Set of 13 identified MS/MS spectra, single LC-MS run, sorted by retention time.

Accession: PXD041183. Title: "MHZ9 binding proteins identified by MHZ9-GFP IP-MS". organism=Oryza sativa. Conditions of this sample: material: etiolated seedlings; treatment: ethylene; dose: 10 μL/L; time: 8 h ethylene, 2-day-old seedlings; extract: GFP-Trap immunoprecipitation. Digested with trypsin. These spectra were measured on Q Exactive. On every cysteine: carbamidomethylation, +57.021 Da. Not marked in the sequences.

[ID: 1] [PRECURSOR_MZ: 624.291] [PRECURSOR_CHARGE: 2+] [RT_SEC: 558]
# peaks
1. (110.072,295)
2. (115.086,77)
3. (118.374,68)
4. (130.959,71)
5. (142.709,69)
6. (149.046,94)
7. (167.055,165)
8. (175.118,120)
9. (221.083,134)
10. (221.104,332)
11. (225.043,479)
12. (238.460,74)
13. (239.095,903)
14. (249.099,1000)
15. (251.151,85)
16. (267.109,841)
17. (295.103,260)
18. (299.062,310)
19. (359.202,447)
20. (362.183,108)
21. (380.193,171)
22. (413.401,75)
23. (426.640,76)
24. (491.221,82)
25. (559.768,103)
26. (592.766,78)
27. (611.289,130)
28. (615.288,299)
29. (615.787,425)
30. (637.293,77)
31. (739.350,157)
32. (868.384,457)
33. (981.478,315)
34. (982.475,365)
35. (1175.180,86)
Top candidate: EHIEQHDSPR
Confidence: confident
Order not shown by the fragments: H6-D7, S8-P9
Peak assignments: 110.072 = imm H | 175.118 = y1 | 249.099 = b2-H2O | 251.151 = internal HI | 267.109 = b2 | 359.202 = y3 | 362.183 = b3-H2O | 380.193 = b3 | 491.221 = b4-H2O | 559.768 = y9(2+) | 611.289 = y5 | 615.288 = precursor-H2O(2+) | 615.787 = precursor-NH3(2+) | 637.293 = b5 | 739.350 = y6 | 868.384 = y7 | 981.478 = y8 | 982.475 = y8 13C

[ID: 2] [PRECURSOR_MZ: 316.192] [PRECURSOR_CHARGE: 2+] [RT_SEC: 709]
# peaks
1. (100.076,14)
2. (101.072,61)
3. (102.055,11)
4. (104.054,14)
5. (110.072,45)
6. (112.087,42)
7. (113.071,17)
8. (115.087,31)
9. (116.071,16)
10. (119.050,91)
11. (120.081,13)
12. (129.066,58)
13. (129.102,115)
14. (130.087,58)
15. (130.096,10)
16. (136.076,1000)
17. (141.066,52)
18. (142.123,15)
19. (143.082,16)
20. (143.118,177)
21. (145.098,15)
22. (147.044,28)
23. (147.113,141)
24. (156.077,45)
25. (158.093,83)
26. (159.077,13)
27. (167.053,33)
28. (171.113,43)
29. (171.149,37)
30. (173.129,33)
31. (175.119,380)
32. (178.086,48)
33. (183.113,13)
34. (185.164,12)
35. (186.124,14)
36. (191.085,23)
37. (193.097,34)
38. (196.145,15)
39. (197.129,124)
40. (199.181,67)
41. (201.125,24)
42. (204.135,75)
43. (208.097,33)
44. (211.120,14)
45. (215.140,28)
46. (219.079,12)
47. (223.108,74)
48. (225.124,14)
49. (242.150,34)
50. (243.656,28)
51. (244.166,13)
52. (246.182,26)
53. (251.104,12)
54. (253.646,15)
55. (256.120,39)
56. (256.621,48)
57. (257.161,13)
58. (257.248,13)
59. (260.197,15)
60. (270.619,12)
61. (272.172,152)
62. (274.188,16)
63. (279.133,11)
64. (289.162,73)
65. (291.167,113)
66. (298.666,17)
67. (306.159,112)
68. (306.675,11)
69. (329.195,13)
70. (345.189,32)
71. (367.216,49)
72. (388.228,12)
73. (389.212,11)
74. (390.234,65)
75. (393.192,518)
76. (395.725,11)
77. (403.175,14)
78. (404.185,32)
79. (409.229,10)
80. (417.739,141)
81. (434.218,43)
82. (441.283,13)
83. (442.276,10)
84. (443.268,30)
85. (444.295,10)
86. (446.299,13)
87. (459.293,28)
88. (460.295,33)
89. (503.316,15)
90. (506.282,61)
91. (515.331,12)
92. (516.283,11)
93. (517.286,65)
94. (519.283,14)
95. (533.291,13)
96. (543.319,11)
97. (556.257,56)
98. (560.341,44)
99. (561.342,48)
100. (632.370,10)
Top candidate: AGLVSGK
Confidence: probable
Order not shown by the fragments: none
Peak assignments: 101.072 = a2 | 129.066 = b2 | 129.102 = y1-H2O | 130.087 = y1-NH3 | 147.113 = y1 | 186.124 = y2-H2O | 204.135 = y2 | 242.150 = b3 | 291.167 = y3 | 390.234 = y4 | 503.316 = y5 | 543.319 = y6-NH3 | 560.341 = y6

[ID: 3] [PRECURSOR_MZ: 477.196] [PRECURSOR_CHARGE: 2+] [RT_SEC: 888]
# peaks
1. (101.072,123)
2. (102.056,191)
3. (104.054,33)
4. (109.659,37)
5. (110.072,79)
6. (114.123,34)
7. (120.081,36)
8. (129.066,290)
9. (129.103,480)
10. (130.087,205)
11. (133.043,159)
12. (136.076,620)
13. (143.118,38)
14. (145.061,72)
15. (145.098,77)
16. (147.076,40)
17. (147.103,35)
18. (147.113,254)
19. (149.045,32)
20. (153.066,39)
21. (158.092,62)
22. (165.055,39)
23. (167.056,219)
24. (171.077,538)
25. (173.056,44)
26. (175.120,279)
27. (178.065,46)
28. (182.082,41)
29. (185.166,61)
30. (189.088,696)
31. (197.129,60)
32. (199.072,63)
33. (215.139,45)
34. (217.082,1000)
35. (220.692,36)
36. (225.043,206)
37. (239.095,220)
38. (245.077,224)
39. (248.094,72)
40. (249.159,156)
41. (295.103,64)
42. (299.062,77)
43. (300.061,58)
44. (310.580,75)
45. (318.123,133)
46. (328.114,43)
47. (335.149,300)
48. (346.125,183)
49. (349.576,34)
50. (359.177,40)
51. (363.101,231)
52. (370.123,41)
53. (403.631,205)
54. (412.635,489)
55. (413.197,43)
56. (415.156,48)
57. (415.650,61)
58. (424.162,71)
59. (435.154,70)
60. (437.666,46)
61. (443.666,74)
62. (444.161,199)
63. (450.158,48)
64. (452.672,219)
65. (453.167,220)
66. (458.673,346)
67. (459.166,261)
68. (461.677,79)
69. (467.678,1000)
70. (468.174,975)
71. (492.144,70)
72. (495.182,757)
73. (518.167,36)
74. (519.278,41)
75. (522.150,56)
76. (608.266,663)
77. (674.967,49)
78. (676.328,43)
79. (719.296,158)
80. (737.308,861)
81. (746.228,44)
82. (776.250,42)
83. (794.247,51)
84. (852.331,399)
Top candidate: TDELCCR
Confidence: confident
Source protein: Os01g0839900 protein (Os01g0839900, A0A8J8Y991)
Taxon: Oryza sativa
Order not shown by the fragments: none
Peak assignments: 102.056 = imm E | 133.043 = imm C(cam) | 158.092 = y1-NH3 | 175.120 = y1 | 189.088 = a2 | 199.072 = b2-H2O | 217.082 = b2 | 328.114 = b3-H2O | 335.149 = y2 | 346.125 = b3 | 495.182 = y3 | 608.266 = y4 | 719.296 = y5-H2O | 737.308 = y5 | 852.331 = y6

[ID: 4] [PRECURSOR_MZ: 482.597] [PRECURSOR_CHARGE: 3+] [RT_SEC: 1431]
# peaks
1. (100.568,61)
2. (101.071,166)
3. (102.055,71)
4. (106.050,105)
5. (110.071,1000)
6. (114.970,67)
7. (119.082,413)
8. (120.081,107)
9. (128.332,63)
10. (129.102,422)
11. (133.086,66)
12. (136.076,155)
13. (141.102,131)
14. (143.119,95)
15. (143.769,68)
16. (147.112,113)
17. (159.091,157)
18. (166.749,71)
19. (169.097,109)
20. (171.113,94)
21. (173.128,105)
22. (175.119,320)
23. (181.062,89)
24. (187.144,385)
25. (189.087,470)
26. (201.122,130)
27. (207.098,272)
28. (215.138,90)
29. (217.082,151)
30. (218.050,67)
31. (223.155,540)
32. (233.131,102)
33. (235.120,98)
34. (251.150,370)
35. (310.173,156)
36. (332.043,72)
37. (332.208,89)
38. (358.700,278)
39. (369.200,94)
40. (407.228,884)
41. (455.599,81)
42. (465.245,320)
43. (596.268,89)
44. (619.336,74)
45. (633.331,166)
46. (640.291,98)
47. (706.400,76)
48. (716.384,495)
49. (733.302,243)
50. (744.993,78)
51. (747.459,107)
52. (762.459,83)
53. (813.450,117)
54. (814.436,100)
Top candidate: HLVDPAPPHLHGR
Confidence: confident
Source protein: UDP-D-apiose/UDP-D-xylose synthase (Os01g0969100, Q8S9Z2)
Taxon: Oryza sativa
Order not shown by the fragments: H1-L2, V3-D4, P5-A6, H9-L10, H11-G12
Peak assignments: 110.071 = imm H | 141.102 = internal PA-CO | 169.097 = internal PA | 175.119 = y1 | 223.155 = a2 | 233.131 = y4-NH3(2+) | 235.120 = internal PH | 251.150 = b2 | 310.173 = y5(2+) | 332.208 = b3-H2O | 358.700 = y6(2+) | 369.200 = y3 | 407.228 = y7(2+) | 465.245 = b4 | 619.336 = y5 | 633.331 = b6 | 716.384 = y6 | 813.450 = y7

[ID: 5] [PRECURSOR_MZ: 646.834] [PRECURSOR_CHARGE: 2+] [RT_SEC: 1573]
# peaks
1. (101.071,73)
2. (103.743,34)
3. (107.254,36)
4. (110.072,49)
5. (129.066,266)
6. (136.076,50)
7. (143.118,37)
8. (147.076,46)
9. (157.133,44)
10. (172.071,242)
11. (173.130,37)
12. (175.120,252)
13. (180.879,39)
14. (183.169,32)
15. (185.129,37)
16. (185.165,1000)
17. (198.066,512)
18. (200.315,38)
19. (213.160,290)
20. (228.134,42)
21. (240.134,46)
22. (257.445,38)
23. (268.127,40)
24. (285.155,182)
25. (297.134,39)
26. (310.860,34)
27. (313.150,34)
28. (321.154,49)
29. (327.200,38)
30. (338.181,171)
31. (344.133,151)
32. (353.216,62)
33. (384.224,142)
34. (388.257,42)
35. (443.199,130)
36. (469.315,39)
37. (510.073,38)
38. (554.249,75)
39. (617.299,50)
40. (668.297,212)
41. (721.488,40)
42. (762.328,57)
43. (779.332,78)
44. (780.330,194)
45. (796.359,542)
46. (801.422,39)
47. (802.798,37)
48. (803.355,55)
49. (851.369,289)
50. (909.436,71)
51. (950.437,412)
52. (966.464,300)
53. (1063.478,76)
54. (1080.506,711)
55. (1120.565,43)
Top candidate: VINGIQNSEYR
Confidence: confident
Order not shown by the fragments: V1-I2, S8-E9
Peak assignments: 101.071 = imm Q | 136.076 = imm Y | 172.071 = internal NG | 175.120 = y1 | 185.165 = a2 | 213.160 = b2 | 228.134 = internal IN | 285.155 = internal ING | 321.154 = y2-NH3 | 327.200 = b3 | 338.181 = y2 | 384.224 = b4 | 554.249 = y4 | 668.297 = y5 | 779.332 = y6-NH3 | 796.359 = y6 | 909.436 = y7 | 966.464 = y8 | 1063.478 = y9-NH3 | 1080.506 = y9

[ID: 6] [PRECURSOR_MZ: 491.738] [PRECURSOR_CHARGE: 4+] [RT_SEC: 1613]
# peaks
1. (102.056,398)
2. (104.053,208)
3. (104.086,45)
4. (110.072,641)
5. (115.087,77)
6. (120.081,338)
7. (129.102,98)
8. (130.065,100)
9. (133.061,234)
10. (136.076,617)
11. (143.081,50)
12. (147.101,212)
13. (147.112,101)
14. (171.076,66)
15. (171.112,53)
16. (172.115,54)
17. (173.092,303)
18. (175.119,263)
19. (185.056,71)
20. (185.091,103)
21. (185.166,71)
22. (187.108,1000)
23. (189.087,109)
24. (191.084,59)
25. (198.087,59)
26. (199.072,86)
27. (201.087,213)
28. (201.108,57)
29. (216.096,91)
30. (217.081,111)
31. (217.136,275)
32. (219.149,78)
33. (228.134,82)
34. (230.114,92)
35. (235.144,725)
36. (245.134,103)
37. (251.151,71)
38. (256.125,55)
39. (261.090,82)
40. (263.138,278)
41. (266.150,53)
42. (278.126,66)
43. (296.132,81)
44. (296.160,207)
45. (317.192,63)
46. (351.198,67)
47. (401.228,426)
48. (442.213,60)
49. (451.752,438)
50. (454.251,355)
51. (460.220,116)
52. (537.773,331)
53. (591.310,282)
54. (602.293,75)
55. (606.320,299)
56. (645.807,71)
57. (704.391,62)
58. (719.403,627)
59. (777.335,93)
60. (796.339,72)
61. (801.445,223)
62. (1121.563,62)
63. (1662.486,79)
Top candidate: MLNTVDSEGDTPLHHAAR
Confidence: confident
Order not shown by the fragments: M1-L2, N3-T4, V5-D6, G9-D10
Peak assignments: 102.056 = imm E | 104.053 = imm M | 110.072 = imm H | 175.119 = y1 | 217.136 = a2 | 245.134 = b2 | 296.160 = y5(2+) | 317.192 = y3 | 401.228 = y7(2+) | 442.213 = b4-H2O | 451.752 = y8(2+) | 454.251 = y4 | 460.220 = b4 | 537.773 = y10(2+) | 591.310 = y5 | 602.293 = y11(2+) | 645.807 = y12(2+) | 704.391 = y6 | 801.445 = y7

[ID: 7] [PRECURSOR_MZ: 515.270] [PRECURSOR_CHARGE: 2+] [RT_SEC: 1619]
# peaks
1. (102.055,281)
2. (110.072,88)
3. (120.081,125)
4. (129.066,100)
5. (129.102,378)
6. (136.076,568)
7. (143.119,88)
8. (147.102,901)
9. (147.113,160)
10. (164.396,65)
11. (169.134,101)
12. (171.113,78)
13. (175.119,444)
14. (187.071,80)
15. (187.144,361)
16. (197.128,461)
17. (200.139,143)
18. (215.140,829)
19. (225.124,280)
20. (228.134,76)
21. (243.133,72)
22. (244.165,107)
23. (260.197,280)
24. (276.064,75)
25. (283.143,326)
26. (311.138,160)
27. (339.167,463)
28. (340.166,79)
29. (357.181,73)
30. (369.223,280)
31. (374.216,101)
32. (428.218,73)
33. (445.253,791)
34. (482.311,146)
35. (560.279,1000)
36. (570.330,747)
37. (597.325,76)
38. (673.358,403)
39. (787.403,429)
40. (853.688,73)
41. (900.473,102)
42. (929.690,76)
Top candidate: ELNLDAAQR
Confidence: confident
Order not shown by the fragments: A7-Q8
Peak assignments: 102.055 = a1 | 175.119 = y1 | 187.071 = internal DA | 200.139 = internal LN-CO | 215.140 = a2 | 225.124 = b2-H2O | 228.134 = internal LN | 243.133 = b2 | 339.167 = b3-H2O | 357.181 = b3 | 374.216 = y3 | 428.218 = y4-NH3 | 445.253 = y4 | 560.279 = y5 | 673.358 = y6 | 787.403 = y7 | 900.473 = y8

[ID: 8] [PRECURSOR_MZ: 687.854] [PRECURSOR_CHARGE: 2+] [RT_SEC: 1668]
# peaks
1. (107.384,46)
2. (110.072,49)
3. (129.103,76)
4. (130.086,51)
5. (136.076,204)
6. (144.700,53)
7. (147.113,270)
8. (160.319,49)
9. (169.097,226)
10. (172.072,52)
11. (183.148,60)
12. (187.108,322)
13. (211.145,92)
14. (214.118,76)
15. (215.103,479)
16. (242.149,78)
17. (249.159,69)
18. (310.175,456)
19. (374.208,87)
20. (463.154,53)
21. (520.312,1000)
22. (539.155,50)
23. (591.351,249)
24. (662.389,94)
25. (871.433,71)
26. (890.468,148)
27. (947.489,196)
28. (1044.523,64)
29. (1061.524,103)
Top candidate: VDVNGNNAAPLYK
Confidence: confident
Order not shown by the fragments: V1-D2, P10-L11
Peak assignments: 129.103 = y1-H2O | 130.086 = y1-NH3 | 136.076 = imm Y | 147.113 = y1 | 169.097 = internal AP | 172.072 = internal NG | 183.148 = internal PL-CO | 187.108 = a2 | 211.145 = internal PL | 214.118 = internal VN | 215.103 = b2 | 310.175 = y2 | 374.208 = internal PLY | 520.312 = y4 | 591.351 = y5 | 662.389 = y6 | 890.468 = y8 | 947.489 = y9 | 1044.523 = y10-NH3 | 1061.524 = y10

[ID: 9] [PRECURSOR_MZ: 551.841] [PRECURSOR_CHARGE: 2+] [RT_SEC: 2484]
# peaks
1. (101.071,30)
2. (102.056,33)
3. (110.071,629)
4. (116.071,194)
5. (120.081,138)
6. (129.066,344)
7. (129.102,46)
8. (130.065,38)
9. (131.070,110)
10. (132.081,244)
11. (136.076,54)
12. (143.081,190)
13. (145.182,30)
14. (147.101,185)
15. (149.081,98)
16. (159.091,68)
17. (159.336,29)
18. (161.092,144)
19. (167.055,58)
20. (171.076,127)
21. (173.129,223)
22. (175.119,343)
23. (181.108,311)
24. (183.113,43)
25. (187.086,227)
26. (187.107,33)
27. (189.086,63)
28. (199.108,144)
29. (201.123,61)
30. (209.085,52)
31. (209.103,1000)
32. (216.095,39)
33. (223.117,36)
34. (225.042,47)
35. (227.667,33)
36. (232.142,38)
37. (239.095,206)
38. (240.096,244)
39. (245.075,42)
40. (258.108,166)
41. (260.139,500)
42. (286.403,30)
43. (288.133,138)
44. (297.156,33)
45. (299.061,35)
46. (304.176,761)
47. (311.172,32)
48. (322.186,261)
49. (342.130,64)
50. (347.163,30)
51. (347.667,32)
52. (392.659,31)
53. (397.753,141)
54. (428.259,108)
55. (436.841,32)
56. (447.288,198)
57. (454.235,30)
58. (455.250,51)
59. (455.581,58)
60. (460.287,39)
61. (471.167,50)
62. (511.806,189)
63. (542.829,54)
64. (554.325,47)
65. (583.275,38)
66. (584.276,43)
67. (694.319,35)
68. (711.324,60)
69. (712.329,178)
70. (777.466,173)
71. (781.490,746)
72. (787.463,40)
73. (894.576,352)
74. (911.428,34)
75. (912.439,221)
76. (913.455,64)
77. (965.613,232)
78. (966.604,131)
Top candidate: HALPLPSVLR
Confidence: probable
Source protein: Pyrophosphate--fructose 6-phosphate 1-phosphotransferase subunit beta (PFP-BETA, A3BA88)
Taxon: Oryza sativa
Order not shown by the fragments: P4-L9
Peak assignments: 110.071 = imm H | 175.119 = y1 | 181.108 = a2 | 187.107 = internal SV | 209.103 = b2 | 304.176 = b3-H2O | 322.186 = b3 | 542.829 = precursor-H2O(2+) | 554.325 = y5-NH3 | 781.490 = y7 | 894.576 = y8 | 965.613 = y9

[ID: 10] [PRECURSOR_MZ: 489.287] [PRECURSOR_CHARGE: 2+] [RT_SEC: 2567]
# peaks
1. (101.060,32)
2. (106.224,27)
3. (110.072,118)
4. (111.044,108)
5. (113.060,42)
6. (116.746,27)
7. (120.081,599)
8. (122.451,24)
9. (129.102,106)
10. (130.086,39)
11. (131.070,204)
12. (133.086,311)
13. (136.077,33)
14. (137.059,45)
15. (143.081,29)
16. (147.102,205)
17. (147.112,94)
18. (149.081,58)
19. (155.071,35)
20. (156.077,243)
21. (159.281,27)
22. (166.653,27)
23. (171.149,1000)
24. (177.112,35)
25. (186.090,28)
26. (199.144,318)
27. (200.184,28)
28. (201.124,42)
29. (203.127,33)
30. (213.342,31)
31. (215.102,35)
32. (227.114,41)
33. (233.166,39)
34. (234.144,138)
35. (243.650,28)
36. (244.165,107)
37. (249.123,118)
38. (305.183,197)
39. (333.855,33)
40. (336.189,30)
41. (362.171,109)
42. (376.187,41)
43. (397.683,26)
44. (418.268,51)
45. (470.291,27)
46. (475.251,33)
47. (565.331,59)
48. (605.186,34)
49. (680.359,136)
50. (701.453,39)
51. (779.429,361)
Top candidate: VVVDFLASK
Confidence: confident
Order not shown by the fragments: none
Peak assignments: 120.081 = imm F | 129.102 = y1-H2O | 130.086 = y1-NH3 | 147.112 = y1 | 171.149 = a2 | 199.144 = b2 | 201.124 = y4-NH3(2+) | 215.102 = internal VD | 234.144 = y2 | 305.183 = y3 | 362.171 = internal VDF | 376.187 = internal DFL | 418.268 = y4 | 475.251 = internal VDFL | 565.331 = y5 | 680.359 = y6 | 779.429 = y7

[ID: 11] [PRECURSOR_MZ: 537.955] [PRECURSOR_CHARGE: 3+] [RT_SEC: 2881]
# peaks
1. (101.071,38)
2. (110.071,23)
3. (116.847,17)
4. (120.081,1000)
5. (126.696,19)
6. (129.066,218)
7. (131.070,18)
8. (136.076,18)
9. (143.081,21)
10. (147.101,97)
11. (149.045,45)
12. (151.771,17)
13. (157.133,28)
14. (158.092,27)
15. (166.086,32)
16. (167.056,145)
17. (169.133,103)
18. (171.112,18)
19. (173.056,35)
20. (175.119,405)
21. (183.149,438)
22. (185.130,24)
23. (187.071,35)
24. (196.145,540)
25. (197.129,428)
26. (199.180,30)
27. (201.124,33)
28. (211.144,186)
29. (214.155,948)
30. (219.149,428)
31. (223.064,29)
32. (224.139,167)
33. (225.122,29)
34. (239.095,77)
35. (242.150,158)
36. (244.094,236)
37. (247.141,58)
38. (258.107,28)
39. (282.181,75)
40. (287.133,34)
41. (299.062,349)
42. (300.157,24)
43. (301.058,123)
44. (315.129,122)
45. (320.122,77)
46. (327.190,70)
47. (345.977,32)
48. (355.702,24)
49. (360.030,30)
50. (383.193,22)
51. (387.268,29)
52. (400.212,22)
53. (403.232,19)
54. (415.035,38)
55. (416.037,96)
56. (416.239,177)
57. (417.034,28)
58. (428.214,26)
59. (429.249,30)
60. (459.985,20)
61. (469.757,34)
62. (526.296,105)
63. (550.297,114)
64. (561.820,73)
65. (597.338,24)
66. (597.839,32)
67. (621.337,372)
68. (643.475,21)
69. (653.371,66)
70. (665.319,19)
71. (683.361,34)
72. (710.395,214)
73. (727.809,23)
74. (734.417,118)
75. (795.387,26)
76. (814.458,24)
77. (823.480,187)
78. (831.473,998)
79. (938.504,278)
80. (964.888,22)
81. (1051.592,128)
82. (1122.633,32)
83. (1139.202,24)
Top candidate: VFGDAALDLGHELVR
Confidence: confident
Source protein: Probable cytokinin riboside 5'-monophosphate phosphoribohydrolase LOGL7 (LOGL7, Q5TKP8)
Taxon: Oryza sativa
Order not shown by the fragments: V1-F2, G3-D4, H11-E12, L13-V14
Peak assignments: 110.071 = imm H | 120.081 = imm F | 158.092 = y1-NH3 | 175.119 = y1 | 219.149 = a2 | 244.094 = internal GDA | 247.141 = b2 | 258.107 = internal DAA | 300.157 = internal ALD | 315.129 = internal GDAA | 320.122 = internal FGD | 327.190 = y5(2+) | 355.702 = y6(2+) | 387.268 = y3 | 403.232 = y7-H2O(2+) | 469.757 = y8(2+) | 526.296 = y9(2+) | 561.820 = y10(2+) | 597.338 = y11(2+) | 597.839 = y11(2+) 13C | 653.371 = y5 | 683.361 = y13(2+) | 710.395 = y6 | 823.480 = y7 | 938.504 = y8 | 1051.592 = y9 | 1122.633 = y10
Probable second peptide in the scan: QIPIAFLDR [z=2] - 242.150 = b2 | 550.297 = y4 | 621.337 = y5 | 734.417 = y6 | 831.473 = y7

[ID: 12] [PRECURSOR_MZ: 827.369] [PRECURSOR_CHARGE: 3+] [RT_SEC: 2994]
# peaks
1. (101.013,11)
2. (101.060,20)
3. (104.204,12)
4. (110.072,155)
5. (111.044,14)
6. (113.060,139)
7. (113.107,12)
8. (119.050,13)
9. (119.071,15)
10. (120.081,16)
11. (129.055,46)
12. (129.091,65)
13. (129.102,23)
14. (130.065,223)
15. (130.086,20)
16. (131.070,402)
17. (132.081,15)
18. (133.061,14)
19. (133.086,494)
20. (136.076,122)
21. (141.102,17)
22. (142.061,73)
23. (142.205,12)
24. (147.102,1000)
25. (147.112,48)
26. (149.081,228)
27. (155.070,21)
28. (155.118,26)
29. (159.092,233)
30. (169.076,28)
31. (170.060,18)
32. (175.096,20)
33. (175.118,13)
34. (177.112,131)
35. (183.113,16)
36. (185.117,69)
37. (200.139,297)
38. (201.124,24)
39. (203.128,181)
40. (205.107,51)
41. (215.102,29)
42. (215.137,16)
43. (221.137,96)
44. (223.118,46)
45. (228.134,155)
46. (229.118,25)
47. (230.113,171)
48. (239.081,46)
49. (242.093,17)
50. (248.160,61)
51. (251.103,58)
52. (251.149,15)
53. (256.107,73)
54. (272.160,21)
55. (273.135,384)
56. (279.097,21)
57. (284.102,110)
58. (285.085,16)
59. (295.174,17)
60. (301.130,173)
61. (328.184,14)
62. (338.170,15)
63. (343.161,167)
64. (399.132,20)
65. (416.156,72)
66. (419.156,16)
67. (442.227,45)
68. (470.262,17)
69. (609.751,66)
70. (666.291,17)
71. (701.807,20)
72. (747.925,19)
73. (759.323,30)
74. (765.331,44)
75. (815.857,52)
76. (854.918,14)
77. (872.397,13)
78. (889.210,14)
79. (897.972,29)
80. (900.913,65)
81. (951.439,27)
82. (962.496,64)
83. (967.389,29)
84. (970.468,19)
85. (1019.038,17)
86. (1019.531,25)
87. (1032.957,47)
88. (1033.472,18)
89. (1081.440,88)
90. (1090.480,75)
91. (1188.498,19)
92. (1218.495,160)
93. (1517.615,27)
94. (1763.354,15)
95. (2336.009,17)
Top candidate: NWDYTGLIDAIHNSDGNCWTK
Confidence: confident
Order not shown by the fragments: N1-W2, S14-D15, G16-W19
Peak assignments: 110.072 = imm H | 129.102 = y1-H2O | 130.086 = y1-NH3 | 136.076 = imm Y | 147.112 = y1 | 159.092 = imm W | 248.160 = y2 | 272.160 = internal TGL | 273.135 = a2 | 284.102 = b2-NH3 | 301.130 = b2 | 399.132 = b3-NH3 | 416.156 = b3 | 609.751 = y10(2+) | 666.291 = y11(2+) | 701.807 = y12(2+) | 759.323 = y13(2+) | 765.331 = y6 | 815.857 = y14(2+) | 872.397 = y15(2+) | 900.913 = y16(2+) | 951.439 = y17(2+) | 967.389 = y8 | 1032.957 = y18(2+) | 1081.440 = y9 | 1090.480 = y19(2+) | 1218.495 = y10 | 1517.615 = y13

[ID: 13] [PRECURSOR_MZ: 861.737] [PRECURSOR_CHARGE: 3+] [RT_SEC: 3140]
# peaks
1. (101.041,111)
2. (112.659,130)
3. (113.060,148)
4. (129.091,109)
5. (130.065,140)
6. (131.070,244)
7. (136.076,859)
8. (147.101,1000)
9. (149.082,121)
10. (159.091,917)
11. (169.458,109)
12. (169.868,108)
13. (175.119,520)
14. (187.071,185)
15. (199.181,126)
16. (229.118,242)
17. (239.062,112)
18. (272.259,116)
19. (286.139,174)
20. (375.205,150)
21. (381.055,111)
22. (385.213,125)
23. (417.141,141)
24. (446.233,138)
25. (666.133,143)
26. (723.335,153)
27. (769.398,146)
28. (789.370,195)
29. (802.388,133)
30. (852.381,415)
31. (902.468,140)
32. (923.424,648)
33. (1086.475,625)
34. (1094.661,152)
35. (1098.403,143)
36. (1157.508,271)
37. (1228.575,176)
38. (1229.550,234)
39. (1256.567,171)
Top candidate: VEGVGEVVWDDAVAAYAENYAAER
Confidence: confident
Order not shown by the fragments: V1-E2, G5-V8, W9-A12, N19-Y20, A22-E23
Peak assignments: 136.076 = imm Y | 159.091 = imm W | 175.119 = y1 | 187.071 = internal EG | 229.118 = b2 | 286.139 = b3 | 375.205 = y3 | 385.213 = b4 | 417.141 = internal WDD | 446.233 = y4 | 723.335 = y6 | 769.398 = b8 | 852.381 = y7 | 923.424 = y8 | 1086.475 = y9 | 1157.508 = y10 | 1228.575 = y11 | 1256.567 = b12